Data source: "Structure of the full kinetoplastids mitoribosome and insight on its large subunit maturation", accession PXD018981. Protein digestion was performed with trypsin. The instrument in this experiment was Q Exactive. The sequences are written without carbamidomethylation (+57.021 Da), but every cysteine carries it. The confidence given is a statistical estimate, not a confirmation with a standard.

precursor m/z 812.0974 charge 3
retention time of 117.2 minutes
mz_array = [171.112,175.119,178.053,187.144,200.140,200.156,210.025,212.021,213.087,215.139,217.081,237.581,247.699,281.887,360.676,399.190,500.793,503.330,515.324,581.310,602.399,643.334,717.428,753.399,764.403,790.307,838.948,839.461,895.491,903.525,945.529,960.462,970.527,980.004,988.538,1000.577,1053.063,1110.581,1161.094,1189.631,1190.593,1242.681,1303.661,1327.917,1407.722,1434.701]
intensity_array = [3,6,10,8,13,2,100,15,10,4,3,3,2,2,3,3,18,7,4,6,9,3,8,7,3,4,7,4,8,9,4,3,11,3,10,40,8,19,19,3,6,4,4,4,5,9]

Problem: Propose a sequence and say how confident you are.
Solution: ITDESVIRQFNMPSVDVTKVR
Reliability: 99%
Other contenders: nothing close

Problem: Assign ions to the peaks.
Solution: 175.119 = y1, 187.144 = a2, 215.139 = b2, 217.081 = int TD, 399.190 = int PSVD, 500.793 = y9++, 503.330 = y4, 602.399 = y5, 643.334 = b11-H2O++, 717.428 = y6, 838.948 = y14++, 895.491 = y15++, 903.525 = y8, 988.538 = y17++, 1000.577 = y9, 1053.063 = y18++, 1110.581 = y19++, 1161.094 = y20++, 1189.631 = b10, 1303.661 = b11, 1434.701 = b12

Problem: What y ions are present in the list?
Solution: y1, y4, y5, y6, y8, y9, y14, y15, y17, y18, y19 and y20.

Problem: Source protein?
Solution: Uncharacterized protein (C4B63_64g115, A0A2V2V3Q3, Trypanosoma cruzi), residues 133 to 153; the same sequence is also encoded elsewhere (other genes: 2).

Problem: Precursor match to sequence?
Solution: A theoretical m/z of 812.0968 puts the error at +0.7 ppm.

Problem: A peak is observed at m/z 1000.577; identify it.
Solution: m/z 1000.577 is labelled y9, which refers to the last 9 residues (PSVDVTKVR), charge 1+.